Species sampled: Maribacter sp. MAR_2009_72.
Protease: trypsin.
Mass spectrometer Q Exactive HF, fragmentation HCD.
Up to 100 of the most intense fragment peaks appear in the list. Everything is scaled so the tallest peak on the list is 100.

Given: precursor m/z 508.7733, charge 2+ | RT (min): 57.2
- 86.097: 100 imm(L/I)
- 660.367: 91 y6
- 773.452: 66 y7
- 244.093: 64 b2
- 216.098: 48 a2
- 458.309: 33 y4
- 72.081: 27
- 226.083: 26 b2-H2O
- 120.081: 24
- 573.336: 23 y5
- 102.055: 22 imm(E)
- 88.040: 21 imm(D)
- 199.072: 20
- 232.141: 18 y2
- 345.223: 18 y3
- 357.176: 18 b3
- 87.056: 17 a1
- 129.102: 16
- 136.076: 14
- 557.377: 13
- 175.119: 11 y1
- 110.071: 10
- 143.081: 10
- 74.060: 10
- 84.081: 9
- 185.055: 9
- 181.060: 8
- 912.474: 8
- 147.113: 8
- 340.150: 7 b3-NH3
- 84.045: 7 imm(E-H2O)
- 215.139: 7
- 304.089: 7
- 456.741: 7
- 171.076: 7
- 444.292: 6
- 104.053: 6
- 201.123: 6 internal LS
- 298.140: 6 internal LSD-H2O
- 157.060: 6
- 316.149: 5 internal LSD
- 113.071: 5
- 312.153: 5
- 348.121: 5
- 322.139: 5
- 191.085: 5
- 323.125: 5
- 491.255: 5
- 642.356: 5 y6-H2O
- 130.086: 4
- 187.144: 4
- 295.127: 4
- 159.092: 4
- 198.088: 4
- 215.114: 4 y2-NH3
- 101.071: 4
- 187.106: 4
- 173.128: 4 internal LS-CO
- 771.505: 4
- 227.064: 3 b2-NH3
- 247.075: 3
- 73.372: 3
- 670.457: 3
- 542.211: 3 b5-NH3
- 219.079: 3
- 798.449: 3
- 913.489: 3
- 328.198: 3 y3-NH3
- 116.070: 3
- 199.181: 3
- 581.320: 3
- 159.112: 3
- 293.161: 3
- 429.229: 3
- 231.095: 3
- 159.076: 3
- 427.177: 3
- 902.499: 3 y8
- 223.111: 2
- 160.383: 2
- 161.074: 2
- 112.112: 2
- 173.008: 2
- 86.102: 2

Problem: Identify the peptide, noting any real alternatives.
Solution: NELSDLIGR [99%]

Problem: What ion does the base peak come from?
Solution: Peak at m/z 86.097, assigned imm(L/I): the immonium ion of leucine or isoleucine.